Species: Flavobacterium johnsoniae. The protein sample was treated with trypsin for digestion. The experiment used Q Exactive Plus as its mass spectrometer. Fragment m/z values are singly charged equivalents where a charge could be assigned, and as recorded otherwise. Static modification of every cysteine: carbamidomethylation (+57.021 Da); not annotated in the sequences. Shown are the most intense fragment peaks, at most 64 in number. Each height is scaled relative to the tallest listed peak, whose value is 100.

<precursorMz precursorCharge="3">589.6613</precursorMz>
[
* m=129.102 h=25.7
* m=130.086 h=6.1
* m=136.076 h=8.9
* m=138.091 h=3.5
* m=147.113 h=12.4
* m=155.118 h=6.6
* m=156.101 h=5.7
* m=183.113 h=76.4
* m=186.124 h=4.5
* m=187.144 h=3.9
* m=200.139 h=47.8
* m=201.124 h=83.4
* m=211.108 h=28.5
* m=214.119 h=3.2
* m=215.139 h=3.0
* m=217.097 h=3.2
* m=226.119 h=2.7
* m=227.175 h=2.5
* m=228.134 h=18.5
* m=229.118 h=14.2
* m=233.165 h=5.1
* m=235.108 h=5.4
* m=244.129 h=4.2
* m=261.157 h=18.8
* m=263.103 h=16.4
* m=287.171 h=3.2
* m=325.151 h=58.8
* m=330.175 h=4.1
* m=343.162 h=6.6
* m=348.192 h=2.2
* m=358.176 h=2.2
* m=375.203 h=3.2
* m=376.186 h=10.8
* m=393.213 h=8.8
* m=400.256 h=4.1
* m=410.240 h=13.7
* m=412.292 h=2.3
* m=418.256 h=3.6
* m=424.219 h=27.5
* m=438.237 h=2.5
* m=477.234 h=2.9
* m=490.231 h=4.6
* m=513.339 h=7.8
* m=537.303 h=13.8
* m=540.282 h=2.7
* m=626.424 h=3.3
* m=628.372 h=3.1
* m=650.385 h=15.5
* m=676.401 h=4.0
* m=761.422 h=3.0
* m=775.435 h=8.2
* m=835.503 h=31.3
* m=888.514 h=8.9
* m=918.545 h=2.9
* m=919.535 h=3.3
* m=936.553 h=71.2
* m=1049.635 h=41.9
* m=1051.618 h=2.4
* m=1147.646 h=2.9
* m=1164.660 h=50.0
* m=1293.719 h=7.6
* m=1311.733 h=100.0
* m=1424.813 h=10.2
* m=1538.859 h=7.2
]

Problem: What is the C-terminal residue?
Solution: K, lysine.

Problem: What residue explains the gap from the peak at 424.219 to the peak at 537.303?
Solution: With a residue mass of 113.084, leucine or isoleucine (L/I) matches the gap of 113.084.

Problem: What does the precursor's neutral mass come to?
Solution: 1765.962 Da, i.e. (m/z − 1.00728) × 3.

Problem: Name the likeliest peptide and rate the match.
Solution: EVNIFDITGKLIYNK [0.99]

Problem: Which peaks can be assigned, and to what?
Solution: 129.10 y(1)-H2O, 130.09 y(1)-NH3, 136.08 imm. Y, 147.11 y(1), 186.12 GK internal, 187.14 IT-CO internal, 200.14 NI-CO internal, 201.12 a(2), 211.11 b(2)-H2O, 214.12 VN internal, 215.14 IT internal, 227.18 LI internal, 228.13 NI internal, 229.12 b(2), 235.11 FD-CO internal, 244.13 y(2)-NH3, 261.16 y(2), 263.10 FD internal, 287.17 TGK internal, 325.15 b(3)-H2O, 343.16 b(3), 375.20 NIF internal, 376.19 IFD internal, 400.26 ITGK internal, 412.29 GKLI internal, 418.26 y(7)(2+), 424.22 y(3), 438.24 b(4)-H2O, 477.23 FDIT internal, 490.23 NIFD internal, 537.30 y(4), 650.39 y(5), 761.42 y(13)-NH3(2+), 835.50 y(7), 918.55 y(8)-H2O, 936.55 y(8), 1049.64 y(9), 1147.65 y(10)-NH3, 1164.66 y(10), 1293.72 y(11)-H2O, 1311.73 y(11), 1424.81 y(12), 1538.86 y(13)

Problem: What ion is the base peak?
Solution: You are looking at y(11) at m/z 1311.733, which corresponds to the last 11 residues (FDITGKLIYNK), charge 1+.

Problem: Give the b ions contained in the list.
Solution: b2 and b3.